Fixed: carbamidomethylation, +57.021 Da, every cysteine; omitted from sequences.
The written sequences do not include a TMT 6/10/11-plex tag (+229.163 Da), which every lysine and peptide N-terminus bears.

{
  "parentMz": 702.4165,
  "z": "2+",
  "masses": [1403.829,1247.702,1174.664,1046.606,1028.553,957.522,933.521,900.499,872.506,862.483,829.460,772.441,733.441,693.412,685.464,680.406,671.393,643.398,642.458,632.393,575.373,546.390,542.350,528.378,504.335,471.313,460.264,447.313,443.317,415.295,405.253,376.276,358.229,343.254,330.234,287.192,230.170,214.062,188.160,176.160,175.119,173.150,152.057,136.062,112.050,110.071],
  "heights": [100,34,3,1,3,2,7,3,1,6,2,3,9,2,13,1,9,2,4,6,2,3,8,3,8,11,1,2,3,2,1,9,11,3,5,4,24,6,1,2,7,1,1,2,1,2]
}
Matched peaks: 376.276: y1 +K | 447.313: y2 +A | 504.335: y3 +G | 575.373: y4 +A | 632.393: y5 +G | 733.441: y6 +T | 862.483: y7 +E | 933.521: y8 +A | 1046.606: y9 +L | 287.192: b1 +G | 358.229: b2 +A | 471.313: b3 +L | 542.350: b4 +A | 671.393: b5 +E | 772.441: b6 +T | 829.460: b7 +G | 900.499: b8 +A | 957.522: b9 +G | 1028.553: b10 +A | 330.234: a2 | 443.317: a3 | 643.398: a5 | 872.506: a8 | 693.412: parent-H2O++ | 1403.829: parent | 230.170: cleaved tag
What it could be:
#1 GALAETGAGAK - 0.99
Mods: only the fixed ones
Molecular formula: C55[13C]8H108N14[15N]2O19
Theoretical neutral mass: 1402.8186 Da
Precursor error: -0.1 ppm
Explained intensity: 73%
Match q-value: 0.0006
Source protein: Small ribosomal subunit protein uS5m (MRPS5, P82675)
Residues: 101-111
Taxon: Homo sapiens
Measured neutral mass: 1402.818 Da
Residues whose order the peaks leave open: none

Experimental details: The analysed material came from Homo sapiens. The digest was prepared with trypsin. Which instrument? Q Exactive HF-X. Where isotope peaks gave a fragment's charge, it was converted to its singly charged m/z.